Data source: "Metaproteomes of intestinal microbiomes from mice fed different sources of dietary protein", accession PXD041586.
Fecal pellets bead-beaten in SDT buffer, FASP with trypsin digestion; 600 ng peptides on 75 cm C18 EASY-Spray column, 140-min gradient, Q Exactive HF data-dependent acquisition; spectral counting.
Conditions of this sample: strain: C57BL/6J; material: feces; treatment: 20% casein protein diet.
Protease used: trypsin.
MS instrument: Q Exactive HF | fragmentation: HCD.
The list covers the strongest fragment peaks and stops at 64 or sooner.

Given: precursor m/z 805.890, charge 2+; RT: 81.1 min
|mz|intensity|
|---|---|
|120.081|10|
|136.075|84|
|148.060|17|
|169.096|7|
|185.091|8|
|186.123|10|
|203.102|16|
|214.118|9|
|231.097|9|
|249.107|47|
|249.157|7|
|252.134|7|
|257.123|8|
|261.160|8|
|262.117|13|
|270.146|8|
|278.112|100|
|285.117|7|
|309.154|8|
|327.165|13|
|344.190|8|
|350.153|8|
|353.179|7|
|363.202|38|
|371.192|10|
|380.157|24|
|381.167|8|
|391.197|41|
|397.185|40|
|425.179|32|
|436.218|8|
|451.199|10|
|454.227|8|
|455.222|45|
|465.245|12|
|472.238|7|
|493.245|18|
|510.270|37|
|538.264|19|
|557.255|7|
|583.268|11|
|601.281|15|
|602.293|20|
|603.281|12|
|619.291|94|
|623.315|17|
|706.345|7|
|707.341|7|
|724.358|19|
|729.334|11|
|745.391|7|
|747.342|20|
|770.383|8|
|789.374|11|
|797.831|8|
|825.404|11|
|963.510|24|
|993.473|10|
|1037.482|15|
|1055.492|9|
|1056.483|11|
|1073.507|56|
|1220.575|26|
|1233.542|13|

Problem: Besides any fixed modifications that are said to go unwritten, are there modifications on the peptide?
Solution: The answer is no.

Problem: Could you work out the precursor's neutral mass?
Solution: Multiplying (m/z − 1.00728) by 2 gives a neutral mass of 1609.765 Da.

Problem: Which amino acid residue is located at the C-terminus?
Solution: Glutamate, i.e. E.

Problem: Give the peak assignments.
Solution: 148.060 [y(1)]; 249.107 [y(2)]; 350.153 [y(3)]; 451.199 [y(4)]; 619.291 [y(6)]; 747.342 [y(7)]; 1073.507 [y(10)]; 1220.575 [y(11)]; 278.112 [b(3)]; 391.197 [b(4)]; 538.264 [b(5)]; 231.097 [y(2)-H2O]; 601.281 [y(6)-H2O]; 729.334 [y(7)-H2O]; 1055.492 [y(10)-H2O]; 1056.483 [y(10)-NH3]; 363.202 [a(4)]; 510.270 [a(5)]; 169.096 [int PA]; 185.091 [int TT-H2O]; 203.102 [int TT]; 257.123 [int QQ]; 261.160 [int IF]; 309.154 [int PTQ-H2O]; 327.165 [int PTQ]; 371.192 [int PATT]; 455.222 [int PTQQ]; 472.238 [int PATTT]; 623.315 [int PTQQPA]; 120.081 [immonium F]; 136.075 [immonium Y]

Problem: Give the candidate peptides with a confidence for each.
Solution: GGYIFPTQQPATTTE [near certain]